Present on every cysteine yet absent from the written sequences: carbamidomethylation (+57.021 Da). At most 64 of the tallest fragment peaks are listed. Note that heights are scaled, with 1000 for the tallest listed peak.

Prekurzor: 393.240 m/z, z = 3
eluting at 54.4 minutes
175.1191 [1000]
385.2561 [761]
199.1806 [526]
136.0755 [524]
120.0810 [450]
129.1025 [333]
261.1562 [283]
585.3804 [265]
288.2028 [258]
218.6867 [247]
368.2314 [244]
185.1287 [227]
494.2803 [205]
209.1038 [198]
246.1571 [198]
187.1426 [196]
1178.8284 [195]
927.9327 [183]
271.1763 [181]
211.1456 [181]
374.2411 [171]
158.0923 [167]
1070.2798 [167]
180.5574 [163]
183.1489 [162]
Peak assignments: 175.1191 [y1 +R] | 288.2028 [y2 +L] | 385.2561 [y3 +P] | 158.0923 [y1-NH3] | 271.1763 [y2-NH3] | 368.2314 [y3-NH3] | 183.1489 [internal-LP-CO] | 209.1038 [internal-HA] | 211.1456 [internal-LP]
Candidates, best first:
  ATIHAVSLPLR, probability 99%
Chemical formula: C53H92N16O14 | Share of listed intensity explained: 42% | Cleavages seen: 3 of 10 | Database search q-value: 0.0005 | Protein: DNA mismatch repair protein MutL (mutL, B4F203) | Residues: 567-577

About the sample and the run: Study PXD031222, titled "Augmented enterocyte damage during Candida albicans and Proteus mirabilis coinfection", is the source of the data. The study covers Candida albicans and Proteus mirabilis HI4320. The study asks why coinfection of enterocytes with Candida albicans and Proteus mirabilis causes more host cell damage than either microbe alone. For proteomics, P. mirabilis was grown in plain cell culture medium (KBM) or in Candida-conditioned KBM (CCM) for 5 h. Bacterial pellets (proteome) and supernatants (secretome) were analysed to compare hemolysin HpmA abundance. Sample conditions: strain: HI4320; medium: KBM cell culture medium; treatment: none (unconditioned medium); time: 5 h. The enzyme used for digestion was trypsin. Measurements were performed with Q Exactive HF as the instrument.